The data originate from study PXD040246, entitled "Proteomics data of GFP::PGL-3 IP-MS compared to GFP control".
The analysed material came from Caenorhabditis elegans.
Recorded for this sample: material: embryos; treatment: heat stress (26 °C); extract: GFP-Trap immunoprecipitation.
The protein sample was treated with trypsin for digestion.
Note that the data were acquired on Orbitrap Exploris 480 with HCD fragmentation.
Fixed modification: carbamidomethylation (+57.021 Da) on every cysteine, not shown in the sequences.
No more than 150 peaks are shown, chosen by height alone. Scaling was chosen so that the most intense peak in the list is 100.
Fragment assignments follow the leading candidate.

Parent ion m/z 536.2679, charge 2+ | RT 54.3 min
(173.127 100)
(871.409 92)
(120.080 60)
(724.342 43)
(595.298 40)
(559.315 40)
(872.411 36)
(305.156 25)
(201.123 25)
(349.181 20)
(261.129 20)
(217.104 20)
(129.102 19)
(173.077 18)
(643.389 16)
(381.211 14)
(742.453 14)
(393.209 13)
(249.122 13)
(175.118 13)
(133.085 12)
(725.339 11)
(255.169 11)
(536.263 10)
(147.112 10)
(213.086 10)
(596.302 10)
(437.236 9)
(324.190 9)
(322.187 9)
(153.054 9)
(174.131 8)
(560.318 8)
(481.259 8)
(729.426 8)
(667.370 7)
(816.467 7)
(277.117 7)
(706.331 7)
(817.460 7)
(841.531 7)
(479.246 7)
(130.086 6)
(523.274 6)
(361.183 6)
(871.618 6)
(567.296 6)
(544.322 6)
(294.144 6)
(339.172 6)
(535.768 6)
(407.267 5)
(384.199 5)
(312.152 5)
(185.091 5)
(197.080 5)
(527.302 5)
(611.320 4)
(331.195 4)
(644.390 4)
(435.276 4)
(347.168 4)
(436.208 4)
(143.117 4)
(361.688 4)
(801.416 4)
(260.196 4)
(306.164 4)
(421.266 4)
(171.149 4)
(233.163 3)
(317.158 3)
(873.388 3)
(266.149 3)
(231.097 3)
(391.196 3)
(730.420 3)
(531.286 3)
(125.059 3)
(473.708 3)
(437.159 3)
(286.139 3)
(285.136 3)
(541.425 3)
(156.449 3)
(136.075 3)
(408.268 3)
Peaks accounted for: 175.118 y_1+ +R, 322.187 y_2+ +F, 595.298 y_4+ +CI, 724.342 y_5+ +E, 871.409 y_6+ +F, 436.208 y_6++, 201.123 b_2+ +SL, 305.156 y_2-NH3+, 706.331 y_5-H2O+, 173.127 a_2+, 536.263 precursor++, 249.122 int. FE-CO, 277.117 int. FE, 120.080 immonium F, 174.131 a_2+ isotope, 596.302 y_4+ isotope, 725.339 y_5+ isotope, 872.411 y_6+ isotope
Assignment: SLFECIFR [high]
Modifications: only the fixed ones
Share of listed intensity explained: 51%
Protein's organism: Caenorhabditis elegans
Precursor neutral mass: 1070.521 Da
Order taken from the database: S1-L2, C5-I6